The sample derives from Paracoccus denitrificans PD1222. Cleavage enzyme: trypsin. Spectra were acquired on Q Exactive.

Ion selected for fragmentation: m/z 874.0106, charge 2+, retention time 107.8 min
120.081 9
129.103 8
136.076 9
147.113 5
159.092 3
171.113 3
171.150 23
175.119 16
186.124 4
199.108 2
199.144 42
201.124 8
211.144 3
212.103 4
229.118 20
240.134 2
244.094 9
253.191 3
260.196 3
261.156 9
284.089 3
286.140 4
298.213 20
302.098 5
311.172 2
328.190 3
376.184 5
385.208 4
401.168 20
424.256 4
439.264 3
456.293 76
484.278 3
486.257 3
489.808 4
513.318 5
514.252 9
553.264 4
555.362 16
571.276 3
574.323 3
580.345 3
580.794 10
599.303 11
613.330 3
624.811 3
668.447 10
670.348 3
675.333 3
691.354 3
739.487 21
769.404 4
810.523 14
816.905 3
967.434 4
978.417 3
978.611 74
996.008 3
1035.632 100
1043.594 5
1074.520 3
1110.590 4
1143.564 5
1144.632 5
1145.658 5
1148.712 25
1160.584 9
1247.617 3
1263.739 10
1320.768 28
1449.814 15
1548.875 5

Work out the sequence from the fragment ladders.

Neutral mass 1746.007 Da (precursor m/z 874.0106, 2+).

Starting from water plus a proton (19.018), the y series reads from the C-terminus:
y1 175.119: +156.101 = R
y 456.293: +281.174 = a gap, left open
y 555.362: +99.069 = V
y 668.447: +113.085 = L/I
y 739.487: +71.040 = A
y 810.523: +71.036 = A
y 978.611: +168.088 = possibly A + P
y 1035.632: +57.021 = G
y 1148.712: +113.080 = L/I
y 1263.739: +115.027 = D
y 1320.768: +57.029 = G
y 1449.814: +129.046 = E
y 1548.875: +99.061 = V
MH+ exceeds the last y ion by 198.14, corresponding to a mass that would fit V + V

b series, reading in from the N-terminus, initial value a proton (1.007):
b2 199.144: +198.137 = a mass that would fit V + V
b3 298.213: +99.069 = V
b 484.278: +186.065 = possibly W, or A + D, or E + G
b 599.303: +115.025 = D
b 769.404: +170.101 = possibly A + V, or G + L/I

These singly charged ions give only part of the sequence: [198.137]VEGDLG[168.088]AALV[281.174]R. Read L as L or I.

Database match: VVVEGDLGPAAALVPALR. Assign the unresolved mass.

Gap 198.137 -> VV (198.137)
Gap 168.088 -> PA (168.090)
Gap 281.174 -> PAL (281.174)
Whole peptide: calculated 1746.004 Da, measured 1746.007.

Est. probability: 0.99
Fragment ions: y11 (1035.63); y4 (456.29); y10 (978.61); b2 (199.14); y14 (1320.77); y12 (1148.71); a2 (171.15); y7 (739.49); b3 (298.21); VEGD internal (401.17); VE internal (229.12); y1 (175.12); y5 (555.36); y15 (1449.81); y8 (810.52); b6 (599.30); y6 (668.45); y13 (1263.74); VE-CO internal (201.12); EGD internal (302.10); y16 (1548.88); PAAAL internal (424.26); VVEG internal (385.21); VEG internal (286.14); y10++ (489.81); b8 (769.40); EGD-H2O internal (284.09); y4-NH3 (439.26); LG internal (171.11); b5 (484.28); PAA internal (240.13); PAAA internal (311.17)